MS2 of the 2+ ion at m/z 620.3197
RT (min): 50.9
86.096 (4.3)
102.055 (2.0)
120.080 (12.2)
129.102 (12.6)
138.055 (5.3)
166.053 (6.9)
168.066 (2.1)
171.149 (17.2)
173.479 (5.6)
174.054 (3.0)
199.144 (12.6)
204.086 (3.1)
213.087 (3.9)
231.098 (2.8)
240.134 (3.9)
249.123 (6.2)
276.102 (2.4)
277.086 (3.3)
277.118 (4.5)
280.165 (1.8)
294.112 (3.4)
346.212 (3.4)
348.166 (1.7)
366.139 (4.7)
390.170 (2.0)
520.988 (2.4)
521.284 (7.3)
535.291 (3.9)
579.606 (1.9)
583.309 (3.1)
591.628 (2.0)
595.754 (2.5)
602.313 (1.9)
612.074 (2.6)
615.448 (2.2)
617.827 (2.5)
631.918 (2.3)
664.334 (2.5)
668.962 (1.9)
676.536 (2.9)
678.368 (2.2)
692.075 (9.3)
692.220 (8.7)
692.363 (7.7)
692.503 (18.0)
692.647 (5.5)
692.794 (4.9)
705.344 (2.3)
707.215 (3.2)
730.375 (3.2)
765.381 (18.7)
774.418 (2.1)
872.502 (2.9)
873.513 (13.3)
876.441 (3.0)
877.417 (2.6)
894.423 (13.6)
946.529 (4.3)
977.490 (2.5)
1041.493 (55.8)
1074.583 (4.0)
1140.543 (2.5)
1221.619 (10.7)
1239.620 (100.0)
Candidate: VVFETEKLQM(+15.99)
Probability correct: 99%
Monoisotopic mass: 1238.6217 Da
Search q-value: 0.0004
Source protein: Mitochondrial import receptor subunit TOM22 homolog (TOMM22, Q9NS69)
Residues: 99-108
Taxon: Homo sapiens
Neutral mass: 1238.625 Da
Residues the ladder does not order: K7-L8
Matched peaks:
86.096 (4.3) <Imm-L/I>
102.055 (2.0) <Imm-E>
120.080 (12.2) <Imm-F>
129.102 (12.6) <n/a>
138.055 (5.3) <n/a>
166.053 (6.9) <y1>
168.066 (2.1) <n/a>
171.149 (17.2) <a2>
173.479 (5.6) <n/a>
174.054 (3.0) <n/a>
199.144 (12.6) <b2>
204.086 (3.1) <n/a>
213.087 (3.9) <n/a>
231.098 (2.8) <n/a>
240.134 (3.9) <n/a>
249.123 (6.2) <n/a>
276.102 (2.4) <y2-H2O>
277.086 (3.3) <y2-NH3>
277.118 (4.5) <n/a>
280.165 (1.8) <n/a>
294.112 (3.4) <y2>
346.212 (3.4) <b3>
348.166 (1.7) <n/a>
366.139 (4.7) <n/a>
390.170 (2.0) <y3-NH3>
520.988 (2.4) <n/a>
521.284 (7.3) <n/a>
535.291 (3.9) <y4>
579.606 (1.9) <n/a>
583.309 (3.1) <n/a>
591.628 (2.0) <n/a>
595.754 (2.5) <n/a>
602.313 (1.9) <n/a>
612.074 (2.6) <n/a>
615.448 (2.2) <n/a>
617.827 (2.5) <n/a>
631.918 (2.3) <n/a>
664.334 (2.5) <y5>
668.962 (1.9) <n/a>
676.536 (2.9) <n/a>
678.368 (2.2) <n/a>
692.075 (9.3) <n/a>
692.220 (8.7) <n/a>
692.363 (7.7) <n/a>
692.503 (18.0) <n/a>
692.647 (5.5) <n/a>
692.794 (4.9) <n/a>
705.344 (2.3) <b6>
707.215 (3.2) <n/a>
730.375 (3.2) <n/a>
765.381 (18.7) <y6>
774.418 (2.1) <n/a>
872.502 (2.9) <n/a>
873.513 (13.3) <n/a>
876.441 (3.0) <n/a>
877.417 (2.6) <n/a>
894.423 (13.6) <y7>
946.529 (4.3) <b8>
977.490 (2.5) <y8-CH4SO>
1041.493 (55.8) <y8>
1074.583 (4.0) <b9>
1140.543 (2.5) <n/a>
1221.619 (10.7) <n/a>
1239.620 (100.0) <n/a>

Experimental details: Organism of origin: Homo sapiens. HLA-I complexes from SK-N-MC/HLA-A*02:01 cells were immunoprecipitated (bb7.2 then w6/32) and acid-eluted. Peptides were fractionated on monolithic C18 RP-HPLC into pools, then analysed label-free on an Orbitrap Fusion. Sample conditions: run type: fraction series; strain: SK-N-MC expressing HLA-A*02:01; material: cells; health: Ewing sarcoma; treatment: untreated; extract: HLA class I peptides (bb7.2 immunoprecipitation); fraction: 2. No protease was used to prepare these peptides. Note that the instrument was Orbitrap Fusion.